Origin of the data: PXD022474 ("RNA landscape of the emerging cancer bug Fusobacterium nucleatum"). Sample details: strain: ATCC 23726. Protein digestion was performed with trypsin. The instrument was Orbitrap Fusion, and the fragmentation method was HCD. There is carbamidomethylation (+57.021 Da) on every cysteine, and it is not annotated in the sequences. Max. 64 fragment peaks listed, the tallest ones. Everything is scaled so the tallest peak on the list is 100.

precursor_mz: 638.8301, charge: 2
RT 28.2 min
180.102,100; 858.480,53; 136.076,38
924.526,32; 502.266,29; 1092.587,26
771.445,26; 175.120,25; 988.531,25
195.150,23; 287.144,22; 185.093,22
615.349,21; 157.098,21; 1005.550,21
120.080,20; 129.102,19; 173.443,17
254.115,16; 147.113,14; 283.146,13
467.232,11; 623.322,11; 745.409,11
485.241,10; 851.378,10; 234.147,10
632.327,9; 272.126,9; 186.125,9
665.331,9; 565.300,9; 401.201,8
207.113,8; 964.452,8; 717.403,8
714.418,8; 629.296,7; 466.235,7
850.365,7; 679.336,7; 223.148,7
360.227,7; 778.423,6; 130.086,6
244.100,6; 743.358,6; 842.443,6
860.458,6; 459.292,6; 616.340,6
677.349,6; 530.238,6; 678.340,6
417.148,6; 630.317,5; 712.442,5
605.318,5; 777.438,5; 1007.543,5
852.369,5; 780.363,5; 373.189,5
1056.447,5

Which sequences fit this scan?
SPSFSGVLPTER
How sure: 0.99
Other candidates: none close

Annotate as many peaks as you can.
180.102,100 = unknown; 858.480,53 = y8; 136.076,38 = unknown
924.526,32 = unknown; 502.266,29 = y4; 1092.587,26 = y10
771.445,26 = y7; 175.120,25 = y1; 988.531,25 = y9-NH3
195.150,23 = unknown; 287.144,22 = unknown; 185.093,22 = b2
615.349,21 = y5; 157.098,21 = a2; 1005.550,21 = y9
120.080,20 = imm F; 129.102,19 = unknown; 173.443,17 = unknown
254.115,16 = b3-H2O; 147.113,14 = unknown; 283.146,13 = unknown
467.232,11 = unknown; 623.322,11 = unknown; 745.409,11 = unknown
485.241,10 = y4-NH3; 851.378,10 = unknown; 234.147,10 = unknown
632.327,9 = unknown; 272.126,9 = b3; 186.125,9 = unknown
665.331,9 = unknown; 565.300,9 = unknown; 401.201,8 = unknown
207.113,8 = unknown; 964.452,8 = unknown; 717.403,8 = unknown
714.418,8 = y6; 629.296,7 = unknown; 466.235,7 = unknown
850.365,7 = unknown; 679.336,7 = unknown; 223.148,7 = unknown
360.227,7 = unknown; 778.423,6 = unknown; 130.086,6 = unknown
244.100,6 = unknown; 743.358,6 = unknown; 842.443,6 = unknown
860.458,6 = unknown; 459.292,6 = unknown; 616.340,6 = unknown
677.349,6 = unknown; 530.238,6 = unknown; 678.340,6 = unknown
417.148,6 = unknown; 630.317,5 = prec-NH3++; 712.442,5 = unknown
605.318,5 = unknown; 777.438,5 = unknown; 1007.543,5 = unknown
852.369,5 = unknown; 780.363,5 = unknown; 373.189,5 = unknown
1056.447,5 = unknown

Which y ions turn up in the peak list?
y1, y4, y5, y6, y7, y8, y9 and y10.

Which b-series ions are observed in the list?
b2 and b3.

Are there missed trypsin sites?
Missed sites: 0.